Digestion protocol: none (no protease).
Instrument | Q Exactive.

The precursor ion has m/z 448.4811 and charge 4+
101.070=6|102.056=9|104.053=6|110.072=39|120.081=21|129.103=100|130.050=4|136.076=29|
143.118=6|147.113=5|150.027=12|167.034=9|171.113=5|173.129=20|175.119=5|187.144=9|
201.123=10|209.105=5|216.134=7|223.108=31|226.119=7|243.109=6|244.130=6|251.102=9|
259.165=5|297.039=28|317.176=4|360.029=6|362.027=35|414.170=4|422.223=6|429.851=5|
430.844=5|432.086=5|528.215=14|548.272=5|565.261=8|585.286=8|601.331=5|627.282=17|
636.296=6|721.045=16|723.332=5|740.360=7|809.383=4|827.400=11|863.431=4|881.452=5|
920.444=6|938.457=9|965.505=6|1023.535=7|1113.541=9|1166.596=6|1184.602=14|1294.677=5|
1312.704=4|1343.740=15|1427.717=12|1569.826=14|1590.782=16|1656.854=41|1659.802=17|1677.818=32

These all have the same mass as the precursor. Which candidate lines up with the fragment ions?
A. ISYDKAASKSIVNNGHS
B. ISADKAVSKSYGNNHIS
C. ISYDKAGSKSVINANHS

Answer: A

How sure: 99%
Fragment ions: 110.072 (H immonium), 136.076 (Y immonium), 173.129 (a2), 201.123 (b2), 243.109 (y2), 414.170 (y4), 528.215 (y5), 548.272 (y11-H2O++), 627.282 (y6), 723.332 (y7-NH3), 740.360 (y7), 809.383 (y8-H2O), 827.400 (y8), 938.457 (y9-NH3), 1166.596 (y12-H2O), 1184.602 (y12), 1294.677 (y13-H2O), 1312.704 (y13), 1427.717 (y14), 1590.782 (y15), 1659.802 (y16-H2O), 1677.818 (y16)